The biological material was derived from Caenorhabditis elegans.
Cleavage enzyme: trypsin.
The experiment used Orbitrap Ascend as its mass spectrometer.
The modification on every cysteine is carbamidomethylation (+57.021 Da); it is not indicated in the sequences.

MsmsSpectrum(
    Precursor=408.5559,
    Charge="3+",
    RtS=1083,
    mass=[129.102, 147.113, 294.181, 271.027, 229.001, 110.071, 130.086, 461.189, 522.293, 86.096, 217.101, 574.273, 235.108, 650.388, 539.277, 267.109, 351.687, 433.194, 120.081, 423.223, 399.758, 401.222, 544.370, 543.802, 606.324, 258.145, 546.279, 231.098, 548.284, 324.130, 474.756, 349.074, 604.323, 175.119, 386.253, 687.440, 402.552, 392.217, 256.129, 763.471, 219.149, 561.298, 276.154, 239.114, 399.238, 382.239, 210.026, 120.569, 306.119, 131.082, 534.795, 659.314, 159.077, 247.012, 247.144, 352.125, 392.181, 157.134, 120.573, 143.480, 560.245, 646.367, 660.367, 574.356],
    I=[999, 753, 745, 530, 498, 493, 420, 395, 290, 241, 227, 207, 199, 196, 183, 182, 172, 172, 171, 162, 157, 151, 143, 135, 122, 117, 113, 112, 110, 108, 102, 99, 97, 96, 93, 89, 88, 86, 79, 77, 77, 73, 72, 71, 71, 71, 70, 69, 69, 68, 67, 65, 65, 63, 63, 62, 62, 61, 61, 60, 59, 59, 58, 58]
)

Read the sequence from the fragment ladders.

At charge 3+, a precursor m/z of 408.5559 gives a neutral mass of 1222.646 Da.

y ions: C-terminus first, starting mass water plus a proton (19.018):
y1 147.113: +128.095 = K
y2 276.154: +129.041 = E
y3 423.223: +147.069 = F
y4 522.293: +99.070 = V
y5 650.388: +128.095 = K
y6 763.471: +113.083 = L/I
Intact peptide (MH+) less the final y ion: 460.18 = a gap (residues unknown)

b ladder (N-terminus first), start = proton (1.007):
b2 267.109: +266.102 = perhaps E + H (order unknown)
b3 324.130: +57.021 = G
b4 461.189: +137.059 = H
b5 574.273: +113.084 = L/I

Together the steps give [266.102 Da]GHLKVFEK, with each open stretch written as its mass. I and L are not distinguished.

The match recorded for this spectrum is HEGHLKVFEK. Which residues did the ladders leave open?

HE accounts for the 266.102 gap (calc. 266.102).
Its calculated mass is 1222.646 Da, and the precursor gives 1222.646.

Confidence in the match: confident, 99%
Ion assignments:
- 86.096: L/I immonium
- 110.071: H immonium
- 120.081: F immonium
- 129.102: y1-18
- 130.086: y1-17
- 147.113: y1
- 219.149: int VF-28
- 231.098: b4^2+
- 239.114: a2
- 247.144: int VF
- 258.145: y2-18
- 267.109: b2
- 276.154: y2
- 306.119: b3-18
- 324.130: b3
- 351.687: b6^2+
- 382.239: y6^2+
- 392.217: b7-18^2+
- 401.222: b7^2+
- 402.552: precursor-18^3+
- 423.223: y3
- 433.194: a4
- 461.189: b4
- 474.756: b8^2+
- 522.293: y4
- 534.795: y9-18^2+
- 539.277: b9^2+
- 543.802: y9^2+
- 546.279: a5
- 574.273: b5
- 650.388: y5
- 763.471: y6